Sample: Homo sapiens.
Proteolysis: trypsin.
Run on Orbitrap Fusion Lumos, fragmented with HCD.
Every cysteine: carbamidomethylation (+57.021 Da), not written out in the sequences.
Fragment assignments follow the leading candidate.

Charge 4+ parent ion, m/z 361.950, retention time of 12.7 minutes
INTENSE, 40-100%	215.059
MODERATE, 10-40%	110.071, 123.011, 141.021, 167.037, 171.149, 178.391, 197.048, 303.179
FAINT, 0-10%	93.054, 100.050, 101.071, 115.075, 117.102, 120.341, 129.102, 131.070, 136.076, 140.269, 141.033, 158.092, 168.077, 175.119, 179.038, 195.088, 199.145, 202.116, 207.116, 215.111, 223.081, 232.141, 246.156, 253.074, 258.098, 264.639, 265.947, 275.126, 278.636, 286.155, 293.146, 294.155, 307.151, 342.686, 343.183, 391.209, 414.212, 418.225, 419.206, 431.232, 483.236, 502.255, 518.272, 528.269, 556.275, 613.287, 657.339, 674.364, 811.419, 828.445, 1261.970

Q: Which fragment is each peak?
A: y1 +R 175.12, y2 +G 232.14, y3 +A 303.18, y4 +Q 431.23, y5 +S 518.27, y7 +GV 674.36, y8 +H 811.42, b2 +VV 199.15, b8 828.45, y1-NH3 158.09, y2-NH3 215.11, y3-NH3 286.16, y4-NH3 414.21, y7-NH3 657.34, a2 171.15, int(HGV) 294.16, immonium Q 101.07, immonium H 110.07

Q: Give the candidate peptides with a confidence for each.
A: VVQGLHHGVSQAGR [0.99]

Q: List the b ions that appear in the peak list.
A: b2 and b8.

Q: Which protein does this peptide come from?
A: Suprabasin (SBSN, Q6UWP8), residues 404 to 417.

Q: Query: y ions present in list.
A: y1, y2, y3, y4, y5, y7 and y8.

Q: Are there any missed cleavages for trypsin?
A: None were missed.